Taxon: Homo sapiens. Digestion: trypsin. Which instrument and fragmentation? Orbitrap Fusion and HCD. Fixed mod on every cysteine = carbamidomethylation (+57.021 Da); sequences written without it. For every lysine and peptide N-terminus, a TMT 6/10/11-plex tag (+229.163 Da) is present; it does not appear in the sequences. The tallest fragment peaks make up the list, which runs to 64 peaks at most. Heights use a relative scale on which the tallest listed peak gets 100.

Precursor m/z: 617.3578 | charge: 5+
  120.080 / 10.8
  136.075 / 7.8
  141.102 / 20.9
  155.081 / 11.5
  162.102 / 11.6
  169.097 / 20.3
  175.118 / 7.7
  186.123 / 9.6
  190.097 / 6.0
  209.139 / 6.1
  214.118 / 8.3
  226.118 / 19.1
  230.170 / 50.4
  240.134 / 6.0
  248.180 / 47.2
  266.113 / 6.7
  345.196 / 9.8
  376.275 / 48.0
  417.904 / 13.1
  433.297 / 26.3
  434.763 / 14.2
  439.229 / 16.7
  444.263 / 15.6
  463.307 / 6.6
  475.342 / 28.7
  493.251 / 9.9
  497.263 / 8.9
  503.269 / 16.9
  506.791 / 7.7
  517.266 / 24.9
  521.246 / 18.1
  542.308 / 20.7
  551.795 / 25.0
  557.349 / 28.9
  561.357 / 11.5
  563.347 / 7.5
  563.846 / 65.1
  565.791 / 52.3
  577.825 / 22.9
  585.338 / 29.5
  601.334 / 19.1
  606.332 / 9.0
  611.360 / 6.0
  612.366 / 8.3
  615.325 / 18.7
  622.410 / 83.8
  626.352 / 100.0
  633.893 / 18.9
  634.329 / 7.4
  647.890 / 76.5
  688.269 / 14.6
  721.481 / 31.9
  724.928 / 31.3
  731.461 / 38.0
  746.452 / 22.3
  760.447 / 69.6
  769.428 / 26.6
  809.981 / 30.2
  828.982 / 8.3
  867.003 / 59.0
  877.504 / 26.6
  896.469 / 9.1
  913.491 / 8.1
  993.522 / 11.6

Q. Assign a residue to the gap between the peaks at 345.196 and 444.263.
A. The gap is 99.067, which matches valine (V), residue mass 99.068.

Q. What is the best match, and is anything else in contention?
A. DVLPDKPAPGAVNVPAAGSHLGQGK
How sure: 99%
Competing matches: nothing close

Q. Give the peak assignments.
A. {"y1 +K": 376.275, "y2 +G": 433.297, "y3 +Q": 561.357, "y5 +LG": 731.461, "y6++ +H": 434.763, "y8++ +GS": 506.791, "y9++ +A": 542.308, "y10++ +A": 577.825, "y11++ +P": 626.352, "y11+++": 417.904, "b1 +D": 345.196, "b2 +V": 444.263, "b3 +L": 557.349, "b5 +PD": 769.428, "b6++ +K": 563.846, "b8++ +PA": 647.890, "b10++ +PG": 724.928, "b11++ +A": 760.447, "b12++ +V": 809.981, "b13++ +N": 867.003, "internal PA-CO": 141.102, "internal PG": 155.081, "internal PA": 169.097, "internal VN-CO": 186.123, "internal VN": 214.118, "internal APG": 226.118, "internal PAA": 240.134, "internal PGAVN": 439.229, "internal PAAGSH": 521.246, "cleaved tag": 230.170}